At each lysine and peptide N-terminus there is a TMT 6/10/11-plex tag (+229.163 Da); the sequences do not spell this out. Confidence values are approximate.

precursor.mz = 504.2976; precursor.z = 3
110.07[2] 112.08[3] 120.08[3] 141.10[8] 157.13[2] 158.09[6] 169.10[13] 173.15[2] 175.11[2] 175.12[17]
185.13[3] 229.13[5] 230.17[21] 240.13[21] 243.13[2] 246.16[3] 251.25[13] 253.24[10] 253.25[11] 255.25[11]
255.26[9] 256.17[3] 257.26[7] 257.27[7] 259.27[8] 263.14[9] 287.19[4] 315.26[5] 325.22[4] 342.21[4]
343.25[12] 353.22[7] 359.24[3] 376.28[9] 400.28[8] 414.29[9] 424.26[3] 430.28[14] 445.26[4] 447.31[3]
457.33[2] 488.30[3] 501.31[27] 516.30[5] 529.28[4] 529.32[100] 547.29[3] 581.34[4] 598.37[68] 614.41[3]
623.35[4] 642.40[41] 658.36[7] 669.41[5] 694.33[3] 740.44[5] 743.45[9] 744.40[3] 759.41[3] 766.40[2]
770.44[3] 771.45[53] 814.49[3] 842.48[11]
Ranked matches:
1) LADLEAAPAALAR 99%
Modifications: only the fixed ones; Chemical formula: C64[13C]4H116N17[15N]O20; Error: -0.5 ppm; Observed mass: 1509.871 Da
Peak labels:
110.07[2][none] 112.08[3][none] 120.08[3][none] 141.10[8][internal-AP-CO] 157.13[2][internal-AL-CO] 158.09[6][y1-NH3] 169.10[13][internal-AP] 173.15[2][none] 175.11[2][none] 175.12[17][y1]
185.13[3][internal-AL] 229.13[5][y2-NH3] 230.17[21][tag ion] 240.13[21][internal-AAP] 243.13[2][internal-LE] 246.16[3][y2] 251.25[13][none] 253.24[10][none] 253.25[11][none] 255.25[11][none]
255.26[9][none] 256.17[3][internal-AAL] 257.26[7][none] 257.27[7][none] 259.27[8][none] 263.14[9][none] 287.19[4][none] 315.26[5][a1] 325.22[4][none] 342.21[4][y3-NH3]
343.25[12][b1] 353.22[7][internal-PAAL] 359.24[3][y3] 376.28[9][none] 400.28[8][none] 414.29[9][b2] 424.26[3][internal-PAALA] 430.28[14][y4] 445.26[4][none] 447.31[3][none]
457.33[2][none] 488.30[3][none] 501.31[27][y5] 516.30[5][none] 529.28[4][none] 529.32[100][b3] 547.29[3][none] 581.34[4][y6-NH3] 598.37[68][y6] 614.41[3][a4]
623.35[4][none] 642.40[41][b4] 658.36[7][none] 669.41[5][y7] 694.33[3][none] 740.44[5][y8] 743.45[9][a5] 744.40[3][none] 759.41[3][none] 766.40[2][none]
770.44[3][none] 771.45[53][b5] 814.49[3][a6] 842.48[11][b6]

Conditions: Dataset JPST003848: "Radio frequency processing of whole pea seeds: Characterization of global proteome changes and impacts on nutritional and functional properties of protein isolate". The origin of the sample is Lathyrus oleraceus subsp. oleraceus. Conditions of this sample: material: seed protein isolate. The proteins were cleaved with trypsin. The mass spectrometer was Q Exactive.